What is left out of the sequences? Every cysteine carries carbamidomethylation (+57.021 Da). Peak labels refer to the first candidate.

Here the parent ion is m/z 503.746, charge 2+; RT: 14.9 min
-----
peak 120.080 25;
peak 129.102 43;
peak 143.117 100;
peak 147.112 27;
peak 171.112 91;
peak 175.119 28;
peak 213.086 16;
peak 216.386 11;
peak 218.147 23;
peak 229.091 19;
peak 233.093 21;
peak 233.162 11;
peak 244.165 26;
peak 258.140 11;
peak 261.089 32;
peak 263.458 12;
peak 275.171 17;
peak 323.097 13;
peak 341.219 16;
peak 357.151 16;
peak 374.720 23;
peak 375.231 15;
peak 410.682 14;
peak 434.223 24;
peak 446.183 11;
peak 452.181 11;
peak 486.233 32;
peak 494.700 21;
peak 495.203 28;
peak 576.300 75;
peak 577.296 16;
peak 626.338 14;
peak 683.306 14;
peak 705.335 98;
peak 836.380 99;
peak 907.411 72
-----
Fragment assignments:
  129.102 y1-18
  143.117 a2
  147.112 y1
  171.112 b2
  218.147 y2
  233.093 internal ME-28
  261.089 internal ME
  434.223 y4
  576.300 y6
  705.335 y7
  836.380 y8
  907.411 y9
Suggested sequence: VAMEAATDAK
Est. probability: 99%
Other candidates: -
Molecular formula: C41H71N11O16S | Share of listed intensity explained: 63% | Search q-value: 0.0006 | Source protein: Cullin-1 (cul-1, Q17389) | Residues: 356-365 | Neutral mass: 1005.477 Da | Residues whose order the peaks leave open: T7-D8

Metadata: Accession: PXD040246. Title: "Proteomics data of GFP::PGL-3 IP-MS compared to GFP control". Organism(s): Caenorhabditis elegans. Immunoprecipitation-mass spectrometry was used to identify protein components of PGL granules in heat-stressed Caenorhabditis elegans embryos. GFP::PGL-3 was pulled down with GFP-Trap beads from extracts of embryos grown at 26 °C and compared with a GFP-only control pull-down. Recorded for this sample: material: embryos; treatment: heat stress (26 °C); extract: GFP-Trap immunoprecipitation. Protease used: trypsin. Tandem mass spectra were obtained on Orbitrap Exploris 480 by means of HCD fragmentation.